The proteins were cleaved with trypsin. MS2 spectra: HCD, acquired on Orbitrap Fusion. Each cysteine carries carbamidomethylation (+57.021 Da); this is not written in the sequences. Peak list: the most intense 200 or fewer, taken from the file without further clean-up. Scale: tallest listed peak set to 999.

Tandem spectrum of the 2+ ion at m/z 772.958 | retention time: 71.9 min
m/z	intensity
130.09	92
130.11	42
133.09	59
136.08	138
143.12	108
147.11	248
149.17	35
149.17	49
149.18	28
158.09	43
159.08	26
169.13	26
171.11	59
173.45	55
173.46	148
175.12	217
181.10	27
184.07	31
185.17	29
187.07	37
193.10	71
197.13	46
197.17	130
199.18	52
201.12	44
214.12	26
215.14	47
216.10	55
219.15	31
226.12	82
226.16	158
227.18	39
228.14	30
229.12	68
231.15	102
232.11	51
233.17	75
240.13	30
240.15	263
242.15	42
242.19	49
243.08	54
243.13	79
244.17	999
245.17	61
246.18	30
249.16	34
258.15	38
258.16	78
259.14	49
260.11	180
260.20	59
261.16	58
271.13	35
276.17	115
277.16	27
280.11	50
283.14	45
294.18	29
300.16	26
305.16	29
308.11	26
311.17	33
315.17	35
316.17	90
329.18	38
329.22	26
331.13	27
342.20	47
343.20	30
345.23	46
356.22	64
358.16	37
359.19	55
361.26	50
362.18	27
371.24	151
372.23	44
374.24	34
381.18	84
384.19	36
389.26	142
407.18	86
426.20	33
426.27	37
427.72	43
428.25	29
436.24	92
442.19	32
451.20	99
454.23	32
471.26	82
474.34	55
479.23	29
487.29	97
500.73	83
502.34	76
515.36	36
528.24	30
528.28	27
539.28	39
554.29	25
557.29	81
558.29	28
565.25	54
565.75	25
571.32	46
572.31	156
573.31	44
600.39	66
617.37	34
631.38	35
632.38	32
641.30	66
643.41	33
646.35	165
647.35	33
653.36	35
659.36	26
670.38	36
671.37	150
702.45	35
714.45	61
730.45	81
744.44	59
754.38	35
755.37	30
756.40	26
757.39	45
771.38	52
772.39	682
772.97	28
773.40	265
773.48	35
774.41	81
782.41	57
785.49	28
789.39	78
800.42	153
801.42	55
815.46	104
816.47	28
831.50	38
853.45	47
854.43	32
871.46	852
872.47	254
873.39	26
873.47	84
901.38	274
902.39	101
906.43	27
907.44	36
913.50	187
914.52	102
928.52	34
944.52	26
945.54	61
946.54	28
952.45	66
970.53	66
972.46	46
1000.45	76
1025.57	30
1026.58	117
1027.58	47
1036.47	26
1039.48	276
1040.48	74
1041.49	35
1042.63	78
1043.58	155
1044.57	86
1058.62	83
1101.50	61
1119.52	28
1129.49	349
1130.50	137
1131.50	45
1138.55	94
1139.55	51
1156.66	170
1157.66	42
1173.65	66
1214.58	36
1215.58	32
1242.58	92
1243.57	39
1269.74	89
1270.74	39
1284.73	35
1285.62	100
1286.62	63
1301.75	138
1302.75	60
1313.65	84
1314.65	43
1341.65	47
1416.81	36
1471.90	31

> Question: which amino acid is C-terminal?
K, that is, lysine.

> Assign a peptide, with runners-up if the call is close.
KFIIEVTNIKDPK
Estimated confidence: 99%

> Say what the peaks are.
- y1-17, 130.09
- y1, 147.11
- y2-18, 226.16
- y2, 244.17
- y2 13C, 245.17
- b2-18, 258.16
- b2-17, 259.14
- b2, 276.17
- int(TNI-18), 311.17
- int(VTN), 315.17
- int(TNI), 329.18
- int(IEV), 342.20
- int(IIE), 356.22
- y3, 359.19
- a3, 361.26
- b3-18, 371.24
- b3-17, 372.23
- int(FII), 374.24
- b3, 389.26
- int(VTNI), 428.25
- int(NIKD), 471.26
- a4, 474.34
- y4, 487.29
- b4, 502.34
- b5, 631.38
- a6, 702.45
- b6, 730.45
- y7, 815.46
- y7 13C, 816.47
- b7, 831.50
- b8-17, 928.52
- b8, 945.54
- b8 13C, 946.54
- y9-18, 1025.57
- y9, 1043.58
- y9 13C, 1044.57
- b9, 1058.62
- y10, 1156.66
- y10 13C, 1157.66
- y11, 1269.74
- y11 13C, 1270.74
- b11-17, 1284.73
- b11, 1301.75
- b11 13C, 1302.75
- y12, 1416.81
Likely also present: VCFVSYNSNEGIR, 2+, precursor 772.86. Ions: y1 175.12, b2 260.11, y3 345.23, b3 407.18, y7 789.39, y8 952.45, y9 1039.48, y10 1138.55, y11 1285.62